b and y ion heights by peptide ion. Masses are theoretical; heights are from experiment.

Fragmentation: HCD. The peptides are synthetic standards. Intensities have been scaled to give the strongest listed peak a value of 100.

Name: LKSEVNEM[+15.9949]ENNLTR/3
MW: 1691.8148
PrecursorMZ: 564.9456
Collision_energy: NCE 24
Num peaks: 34
175.119 23 y1
242.186 41 b2
252.150 3 y4^2
276.167 56 y2
279.168 1 b5^2
309.172 7 y5^2
329.218 6 b3
336.190 3 b6^2
373.693 7 y6^2
389.251 49 y3
400.711 20 b7^2
447.211 39 y7^2
458.261 17 b4
474.229 29 b8^2
503.294 66 y4
511.732 26 y8^2
538.750 19 b9^2
557.329 56 b5
568.754 46 y9^2
595.772 14 b10^2
617.337 93 y5
652.793 20 b11^2
671.372 36 b6
709.335 14 b12^2
726.325 19 y12^2
746.379 100 y6
759.859 3 b13^2
790.373 12 y13^2
800.415 36 b7
893.415 28 y7
947.450 11 b8
1022.457 7 y8
1076.493 6 b9
1136.500 4 y9

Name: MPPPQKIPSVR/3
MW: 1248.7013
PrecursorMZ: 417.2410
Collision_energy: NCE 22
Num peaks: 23
175.119 1 y1
229.101 8 b2
229.640 8 y4^2
286.182 2 y5^2
326.153 2 b3
340.183 2 b6^2
350.229 1 y6^2
361.219 1 y3
396.725 6 b7^2
414.259 1 y7^2
423.206 1 b4
445.252 1 b8^2
458.272 40 y4
462.785 11 y8^2
511.311 100 y9^2
551.265 3 b5
559.838 86 y10^2
571.356 3 y5
679.360 6 b6
699.451 1 y6
792.444 1 b7
827.510 1 y7
924.562 2 y8

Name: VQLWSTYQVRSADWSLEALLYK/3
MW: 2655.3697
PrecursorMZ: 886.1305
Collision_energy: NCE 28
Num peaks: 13
147.113 6 y1
228.134 77 b2
310.176 9 y2
341.218 31 b3
527.298 5 b4
971.507 14 y16^2
1022.031 17 y17^2
1065.547 59 y18^2
1122.619 7 y9
1158.587 81 y19^2
1215.129 100 y20^2
1237.646 7 y10
1279.158 7 y21^2

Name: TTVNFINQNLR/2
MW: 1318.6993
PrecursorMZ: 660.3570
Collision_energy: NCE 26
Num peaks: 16
175.119 11 y1
203.103 35 b2
288.203 6 y2
402.246 11 y3
416.214 14 b4
452.754 5 y7^2
509.775 11 y8^2
530.305 15 y4
559.309 18 y9^2
563.282 13 b5
644.347 79 y5
676.366 4 b6
757.432 84 y6
904.500 55 y7
1018.543 100 y8
1117.611 28 y9

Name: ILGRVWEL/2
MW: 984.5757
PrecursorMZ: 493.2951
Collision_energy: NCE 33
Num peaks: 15
132.102 13 y1
227.175 7 b2
261.145 1 y2
284.197 1 b3
363.227 1 b6^2
427.748 2 b7^2
440.298 6 b4
447.224 1 y3
539.366 4 b5
546.292 1 y4
702.393 1 y5
725.446 14 b6
759.415 100 y6
854.488 19 b7
872.499 60 y7

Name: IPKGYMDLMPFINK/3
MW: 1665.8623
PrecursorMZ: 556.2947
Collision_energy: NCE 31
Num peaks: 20
147.113 14 y1
211.144 3 b2
261.156 17 y2
261.158 17 y4^2
309.684 40 y5^2
374.240 13 y3
375.204 3 y6^2
403.199 9 b7^2
459.741 5 b8^2
521.308 11 y4
559.324 2 b5
618.361 100 y5
690.364 4 b6
728.870 3 y12^2
749.401 12 y6
777.396 9 y13^2
805.391 32 b7
862.486 2 y7
918.475 40 b8
1049.516 7 b9

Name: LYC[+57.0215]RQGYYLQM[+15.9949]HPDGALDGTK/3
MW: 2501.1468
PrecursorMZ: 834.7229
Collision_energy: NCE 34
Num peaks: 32
147.113 30 y1
248.160 11 y2
277.155 7 b2
305.182 51 y3
420.209 20 y4
437.219 6 y9^2
471.219 4 b7^2
505.749 12 y10^2
533.293 9 y5
552.750 12 b8^2
579.266 2 y11^2
593.286 8 b4
604.330 3 y6
609.292 5 b9^2
661.352 29 y7
673.322 4 b10^2
721.345 4 b5
776.378 16 y8
778.366 7 b6
815.369 3 b12^2
873.431 100 y9
941.430 25 b7
949.919 3 b15^2
985.438 5 b16^2
1010.490 14 y10
1099.493 5 b18^2
1104.493 32 b8
1157.526 5 y11
1217.577 23 b9
1345.636 24 b10
1492.671 9 b11
1629.730 2 b12